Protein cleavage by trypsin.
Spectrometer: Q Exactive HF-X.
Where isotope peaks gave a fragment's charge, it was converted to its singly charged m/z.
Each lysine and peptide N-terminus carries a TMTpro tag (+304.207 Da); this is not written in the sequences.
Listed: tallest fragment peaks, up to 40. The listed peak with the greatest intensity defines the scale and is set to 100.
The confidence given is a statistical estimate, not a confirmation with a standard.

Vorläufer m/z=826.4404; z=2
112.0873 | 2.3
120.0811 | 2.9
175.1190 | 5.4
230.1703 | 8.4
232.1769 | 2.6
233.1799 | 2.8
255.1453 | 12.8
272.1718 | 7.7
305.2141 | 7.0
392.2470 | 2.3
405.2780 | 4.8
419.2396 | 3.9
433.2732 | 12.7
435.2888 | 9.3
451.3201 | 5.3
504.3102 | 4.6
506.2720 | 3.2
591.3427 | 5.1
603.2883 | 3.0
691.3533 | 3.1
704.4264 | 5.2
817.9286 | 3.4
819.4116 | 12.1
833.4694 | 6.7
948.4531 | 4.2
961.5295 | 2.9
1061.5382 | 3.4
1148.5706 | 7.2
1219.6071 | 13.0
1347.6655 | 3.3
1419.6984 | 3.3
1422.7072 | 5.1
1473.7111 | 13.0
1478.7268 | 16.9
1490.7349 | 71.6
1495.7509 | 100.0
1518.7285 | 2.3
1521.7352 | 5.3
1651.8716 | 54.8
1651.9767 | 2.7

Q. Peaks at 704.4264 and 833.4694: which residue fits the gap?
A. The difference is 129.0430, which corresponds to glutamate (E), residue mass 129.0426.

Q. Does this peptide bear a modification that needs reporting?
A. None to report.

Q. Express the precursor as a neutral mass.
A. Result 1650.866 Da; calc: (m/z − 1.00728) × 2.

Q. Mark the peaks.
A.
175.1190  y(1) +R
272.1718  y(2) +P
419.2396  y(3) +F
506.2720  y(4) +S
691.3533  y(6) +AN
819.4116  y(7) +Q
948.4531  y(8) +E
1061.5382  y(9) +L
1148.5706  y(10) +S
1219.6071  y(11) +A
433.2732  b(1) +Q
504.3102  b(2) +A
591.3427  b(3) +S
704.4264  b(4) +L
833.4694  b(5) +E
961.5295  b(6) +Q
255.1453  y(2)-NH3
603.2883  y(5)-NH3
405.2780  a(1)
817.9286  parent-NH3++
1651.8716  parent
112.0873  imm. R-NH3
120.0811  imm. F
305.2141  tag ion

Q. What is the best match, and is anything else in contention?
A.
1. QASLEQANSFPR (99%)

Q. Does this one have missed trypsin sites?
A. Missed cleavages: none.

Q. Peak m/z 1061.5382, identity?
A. m/z 1061.5382 represents y(9), namely the last 9 residues (LEQANSFPR), charge 1+.

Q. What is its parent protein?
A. Myc target protein 1 (MYCT1, Q8N699), residues 147 to 158.